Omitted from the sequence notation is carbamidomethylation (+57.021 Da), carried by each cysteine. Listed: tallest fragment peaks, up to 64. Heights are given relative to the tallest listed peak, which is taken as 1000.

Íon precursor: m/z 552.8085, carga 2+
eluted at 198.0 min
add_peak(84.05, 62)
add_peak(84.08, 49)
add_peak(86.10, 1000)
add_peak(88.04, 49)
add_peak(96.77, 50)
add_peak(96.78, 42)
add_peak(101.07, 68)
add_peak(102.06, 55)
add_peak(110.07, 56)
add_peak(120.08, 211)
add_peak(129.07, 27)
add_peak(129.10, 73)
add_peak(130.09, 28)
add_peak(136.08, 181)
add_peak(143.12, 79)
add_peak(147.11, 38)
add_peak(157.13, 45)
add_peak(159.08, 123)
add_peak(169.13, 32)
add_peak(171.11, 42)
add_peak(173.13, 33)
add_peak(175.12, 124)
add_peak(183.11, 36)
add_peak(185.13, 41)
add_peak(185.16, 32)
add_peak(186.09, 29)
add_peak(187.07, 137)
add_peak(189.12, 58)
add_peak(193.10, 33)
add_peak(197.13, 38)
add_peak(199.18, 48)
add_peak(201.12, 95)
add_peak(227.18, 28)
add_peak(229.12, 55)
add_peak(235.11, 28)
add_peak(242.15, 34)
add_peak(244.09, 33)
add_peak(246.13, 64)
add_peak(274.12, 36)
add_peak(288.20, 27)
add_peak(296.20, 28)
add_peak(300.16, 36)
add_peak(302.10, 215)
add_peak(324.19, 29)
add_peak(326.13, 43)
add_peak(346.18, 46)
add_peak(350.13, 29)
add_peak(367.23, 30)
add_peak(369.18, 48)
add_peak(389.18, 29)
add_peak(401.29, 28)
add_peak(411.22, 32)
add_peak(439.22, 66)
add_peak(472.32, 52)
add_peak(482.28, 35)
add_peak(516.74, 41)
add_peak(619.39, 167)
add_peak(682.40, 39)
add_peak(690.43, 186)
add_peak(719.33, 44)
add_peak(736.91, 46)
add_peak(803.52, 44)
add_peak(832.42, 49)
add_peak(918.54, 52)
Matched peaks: {"175.12": "y1 +R", "288.20": "y2 +L", "401.29": "y3 +L", "472.32": "y4 +A", "619.39": "y5 +F", "690.43": "y6 +A", "803.52": "y7 +L", "918.54": "y8 +D", "187.07": "b2 +DA", "302.10": "b3 +D", "88.04": "a1", "159.08": "a2", "157.13": "internal LA-CO", "185.13": "internal LA", "199.18": "internal LL-CO", "201.12": "internal DL-CO", "227.18": "internal LL", "229.12": "internal DL", "300.16": "internal ADL", "86.10": "immonium L/I", "120.08": "immonium F"}
Top hit: DADLAFALLR (confidence 99%)
PTMs: none; Mass error: +4.5 ppm; Share of listed intensity explained: 58%; Backbone bonds with an ion: 8 of 9; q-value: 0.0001; Order not shown by the fragments: D1-A2

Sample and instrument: The sample: organism: Synechococcus; treatment: cyanophage infection. Peptides were produced with trypsin as the protease. How were the spectra acquired? On Q Exactive, using HCD.